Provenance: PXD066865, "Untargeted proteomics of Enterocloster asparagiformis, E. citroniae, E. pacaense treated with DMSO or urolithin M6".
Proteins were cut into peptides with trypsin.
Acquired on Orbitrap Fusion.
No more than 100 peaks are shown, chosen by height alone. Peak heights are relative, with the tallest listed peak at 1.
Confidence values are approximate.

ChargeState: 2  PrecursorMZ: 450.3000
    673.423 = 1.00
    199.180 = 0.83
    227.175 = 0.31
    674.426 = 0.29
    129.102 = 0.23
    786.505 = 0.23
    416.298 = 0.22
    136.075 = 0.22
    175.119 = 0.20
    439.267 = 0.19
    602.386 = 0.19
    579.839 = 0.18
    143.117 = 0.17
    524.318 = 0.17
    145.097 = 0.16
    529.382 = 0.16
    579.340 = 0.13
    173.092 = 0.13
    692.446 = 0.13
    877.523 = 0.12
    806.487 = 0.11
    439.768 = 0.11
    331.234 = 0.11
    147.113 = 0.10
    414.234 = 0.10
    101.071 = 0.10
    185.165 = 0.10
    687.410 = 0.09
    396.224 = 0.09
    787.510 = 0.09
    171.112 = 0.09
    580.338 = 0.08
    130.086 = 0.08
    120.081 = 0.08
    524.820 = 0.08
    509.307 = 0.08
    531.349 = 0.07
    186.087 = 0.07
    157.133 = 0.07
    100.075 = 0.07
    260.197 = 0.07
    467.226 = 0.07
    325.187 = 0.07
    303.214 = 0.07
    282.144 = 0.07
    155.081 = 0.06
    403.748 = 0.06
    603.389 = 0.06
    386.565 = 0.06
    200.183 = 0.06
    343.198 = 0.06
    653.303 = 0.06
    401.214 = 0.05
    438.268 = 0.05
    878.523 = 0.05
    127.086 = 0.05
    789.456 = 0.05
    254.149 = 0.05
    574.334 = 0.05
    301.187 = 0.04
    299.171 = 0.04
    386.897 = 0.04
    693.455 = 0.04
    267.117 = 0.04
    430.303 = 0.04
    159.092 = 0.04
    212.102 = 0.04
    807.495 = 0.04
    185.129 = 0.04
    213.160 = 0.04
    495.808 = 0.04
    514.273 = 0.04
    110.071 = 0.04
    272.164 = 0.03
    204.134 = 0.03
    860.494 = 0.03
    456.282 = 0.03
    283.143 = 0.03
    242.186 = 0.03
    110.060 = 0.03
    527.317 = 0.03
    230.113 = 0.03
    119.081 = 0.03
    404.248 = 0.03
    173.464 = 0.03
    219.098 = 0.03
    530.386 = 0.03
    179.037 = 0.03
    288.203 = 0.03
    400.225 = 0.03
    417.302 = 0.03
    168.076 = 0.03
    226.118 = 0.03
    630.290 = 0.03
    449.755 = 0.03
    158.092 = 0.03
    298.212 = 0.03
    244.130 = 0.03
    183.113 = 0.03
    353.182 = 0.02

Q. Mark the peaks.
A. 129.102 (y1-H2O), 130.086 (y1-NH3), 147.113 (y1), 199.180 (a2), 200.183 (a2+i), 226.118 (int(AAT-H2O)), 227.175 (b2), 242.186 (y2-H2O), 244.130 (int(AAT)), 260.197 (y2), 298.212 (b3), 331.234 (y3), 343.198 (int(AATV)), 430.303 (y4), 531.349 (y5), 602.386 (y6), 603.389 (y6+i), 673.423 (y7), 674.426 (y7+i), 786.505 (y8), 787.510 (y8+i)

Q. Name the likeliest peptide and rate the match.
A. ILAATVALK
Confidence: secure, 99%